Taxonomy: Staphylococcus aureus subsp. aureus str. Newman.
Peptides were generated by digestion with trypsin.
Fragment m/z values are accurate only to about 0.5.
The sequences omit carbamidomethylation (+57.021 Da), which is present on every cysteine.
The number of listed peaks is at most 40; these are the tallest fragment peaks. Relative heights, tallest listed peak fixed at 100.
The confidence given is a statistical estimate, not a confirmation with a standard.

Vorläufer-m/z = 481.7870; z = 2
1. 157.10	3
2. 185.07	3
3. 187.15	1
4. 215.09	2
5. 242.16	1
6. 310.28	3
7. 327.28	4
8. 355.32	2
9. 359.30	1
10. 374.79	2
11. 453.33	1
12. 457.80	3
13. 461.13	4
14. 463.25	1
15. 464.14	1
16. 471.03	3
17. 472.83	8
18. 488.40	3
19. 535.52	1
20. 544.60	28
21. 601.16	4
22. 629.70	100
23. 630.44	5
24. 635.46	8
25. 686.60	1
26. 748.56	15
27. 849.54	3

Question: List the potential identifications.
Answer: ITLFEALR
Posterior probability: 99%

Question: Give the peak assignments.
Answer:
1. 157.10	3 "y1-H2O"
2. 185.07	3 "unknown"
3. 187.15	1 "unknown"
4. 215.09	2 "b2"
5. 242.16	1 "unknown"
6. 310.28	3 "b3-H2O"
7. 327.28	4 "unknown"
8. 355.32	2 "unknown"
9. 359.30	1 "y3"
10. 374.79	2 "y6^2"
11. 453.33	1 "unknown"
12. 457.80	3 "unknown"
13. 461.13	4 "unknown"
14. 463.25	1 "unknown"
15. 464.14	1 "unknown"
16. 471.03	3 "unknown"
17. 472.83	8 "precursor-H2O^2"
18. 488.40	3 "y4"
19. 535.52	1 "unknown"
20. 544.60	28 "unknown"
21. 601.16	4 "unknown"
22. 629.70	100 "unknown"
23. 630.44	5 "unknown"
24. 635.46	8 "y5"
25. 686.60	1 "unknown"
26. 748.56	15 "y6"
27. 849.54	3 "y7"

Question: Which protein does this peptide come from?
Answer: ATP-dependent helicase/deoxyribonuclease subunit B (addB, A6QFH7), residues 706 to 713.